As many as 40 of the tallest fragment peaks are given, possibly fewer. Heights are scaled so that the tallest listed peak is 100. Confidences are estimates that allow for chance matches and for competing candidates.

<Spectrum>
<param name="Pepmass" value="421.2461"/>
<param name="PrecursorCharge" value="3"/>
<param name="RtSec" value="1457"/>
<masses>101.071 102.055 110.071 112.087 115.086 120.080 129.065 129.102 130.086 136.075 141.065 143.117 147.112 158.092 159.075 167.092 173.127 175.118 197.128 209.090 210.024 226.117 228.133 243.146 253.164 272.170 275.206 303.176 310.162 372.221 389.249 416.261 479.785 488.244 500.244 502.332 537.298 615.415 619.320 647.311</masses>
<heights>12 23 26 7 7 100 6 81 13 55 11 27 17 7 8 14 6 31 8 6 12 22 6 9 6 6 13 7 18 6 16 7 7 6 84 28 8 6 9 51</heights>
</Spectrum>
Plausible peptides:
1. LRDDFILNKK - very strong, 99%
Mods: none | Molecular formula: C57H96N16O16 | Calculated mass: 1260.7190 Da | Matched intensity: 57% | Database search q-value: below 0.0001 | Taxon: Phaeodactylum tricornutum
Fragment annotation: 112.087 -> immonium R-NH3; 120.080 -> immonium F; 129.102 -> y(1)-H2O; 130.086 -> y(1)-NH3; 147.112 -> y(1); 228.133 -> int LN; 243.146 -> int NK; 253.164 -> b(2)-NH3; 275.206 -> y(2); 372.221 -> y(3)-NH3; 389.249 -> y(3); 500.244 -> b(4); 502.332 -> y(4); 615.415 -> y(5); 619.320 -> a(5); 647.311 -> b(5)

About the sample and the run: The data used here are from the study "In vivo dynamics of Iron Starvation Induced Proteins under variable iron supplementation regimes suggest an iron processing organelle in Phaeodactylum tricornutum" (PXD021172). Taxon: Phaeodactylum tricornutum. Digestion enzyme: trypsin. Mass spectrometer used: Q Exactive Plus.